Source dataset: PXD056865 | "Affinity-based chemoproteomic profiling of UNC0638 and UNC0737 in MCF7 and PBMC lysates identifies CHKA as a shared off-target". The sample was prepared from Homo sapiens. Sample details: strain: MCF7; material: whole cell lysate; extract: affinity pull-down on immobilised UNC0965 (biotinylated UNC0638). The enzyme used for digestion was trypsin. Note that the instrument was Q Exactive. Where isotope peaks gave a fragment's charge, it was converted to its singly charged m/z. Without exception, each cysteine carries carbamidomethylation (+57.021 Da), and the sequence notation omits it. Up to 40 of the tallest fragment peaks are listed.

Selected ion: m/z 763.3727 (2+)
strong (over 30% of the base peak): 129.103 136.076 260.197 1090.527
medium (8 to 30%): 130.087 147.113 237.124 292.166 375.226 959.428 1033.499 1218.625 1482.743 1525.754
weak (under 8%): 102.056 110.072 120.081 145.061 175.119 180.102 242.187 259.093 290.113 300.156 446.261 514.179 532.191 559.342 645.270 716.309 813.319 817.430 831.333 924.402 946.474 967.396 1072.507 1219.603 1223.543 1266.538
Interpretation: [+43.0058]-TYKGSEEELADIK (0.90)
Modifications: carbamylation on the N-terminus
Elemental formula: C65H104N16O26
Bond coverage: 11 of 12
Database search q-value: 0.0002
Precursor neutral mass: 1524.731 Da
Residues whose order the peaks leave open: none
Assignments:
ion	m/z
imm(E)	102.056
y1-18	129.103
y1-17	130.087
imm(Y)	136.076
b1	145.061
y1	147.113
y2-18	242.187
EE internal	259.093
y2	260.197
b2-18	290.113
YK internal	292.166
LAD internal	300.156
y3	375.226
y4	446.261
y5	559.342
y7	817.430
y8	946.474
b8	967.396
y9	1033.499
y10-18	1072.507
y10	1090.527
y11	1218.625